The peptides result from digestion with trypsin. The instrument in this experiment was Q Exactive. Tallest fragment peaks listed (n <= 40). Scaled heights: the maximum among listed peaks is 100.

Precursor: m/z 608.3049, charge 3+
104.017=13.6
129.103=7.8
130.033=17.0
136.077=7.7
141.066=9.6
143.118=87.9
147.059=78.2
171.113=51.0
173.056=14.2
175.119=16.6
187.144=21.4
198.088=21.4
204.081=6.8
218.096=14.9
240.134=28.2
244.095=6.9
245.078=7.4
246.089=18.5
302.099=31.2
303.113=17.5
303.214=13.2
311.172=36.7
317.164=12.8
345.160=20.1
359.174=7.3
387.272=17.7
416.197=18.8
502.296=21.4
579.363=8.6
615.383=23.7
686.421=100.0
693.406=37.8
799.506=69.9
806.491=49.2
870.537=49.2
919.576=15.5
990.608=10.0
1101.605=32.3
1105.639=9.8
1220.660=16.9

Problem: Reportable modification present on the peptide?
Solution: No modification to report.

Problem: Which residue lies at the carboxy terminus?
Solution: K = lysine.

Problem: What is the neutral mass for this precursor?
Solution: First m/z − 1.00728, then × 3: 1821.893 Da.

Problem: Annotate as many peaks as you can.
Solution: y(2) +RK (303.214), y(4) +YI (579.363), y(5) +N (693.406), y(6) +I (806.491), y(7) +I (919.576), y(8) +A (990.608), y(9) +D (1105.639), y(10) +D (1220.660), b(2) +VA (171.113), y(1)-H2O (129.103), a(2) (143.118), internal-AGD (244.095), internal-GDE (302.099), immonium Y (136.077)

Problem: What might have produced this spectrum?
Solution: VAGDEMDDAIINYIRK - secure, 99%